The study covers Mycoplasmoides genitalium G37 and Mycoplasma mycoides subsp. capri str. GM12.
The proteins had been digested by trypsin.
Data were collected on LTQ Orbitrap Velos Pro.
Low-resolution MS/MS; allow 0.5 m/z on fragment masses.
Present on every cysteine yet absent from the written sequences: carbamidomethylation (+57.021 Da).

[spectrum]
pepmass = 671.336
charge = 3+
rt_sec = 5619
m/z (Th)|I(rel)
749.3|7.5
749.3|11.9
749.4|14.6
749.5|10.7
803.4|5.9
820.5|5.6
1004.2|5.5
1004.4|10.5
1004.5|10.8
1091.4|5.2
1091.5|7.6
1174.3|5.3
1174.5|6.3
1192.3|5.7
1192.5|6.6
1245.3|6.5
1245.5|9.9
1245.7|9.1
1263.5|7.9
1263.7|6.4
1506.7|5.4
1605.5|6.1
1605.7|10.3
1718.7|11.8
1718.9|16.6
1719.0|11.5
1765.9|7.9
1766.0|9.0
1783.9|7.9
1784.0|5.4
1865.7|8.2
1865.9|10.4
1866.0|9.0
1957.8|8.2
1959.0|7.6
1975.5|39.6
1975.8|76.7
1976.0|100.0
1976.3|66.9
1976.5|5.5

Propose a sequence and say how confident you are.
DLDRPEFMSTANEVLFK, 90%

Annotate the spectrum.
b15 at 1718.9; y6 at 749.4; b8 at 1004.5; b16 at 1865.9; b14 at 1605.7; b11-18 at 1245.5; y15-18 at 1765.9; y15 at 1783.9; b11 at 1263.5; b9 at 1091.5; b10 at 1192.5; b10-18 at 1174.5; y7 at 820.5; b13 at 1506.7

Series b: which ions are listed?
b8, b9, b10, b11, b13, b14, b15 and b16.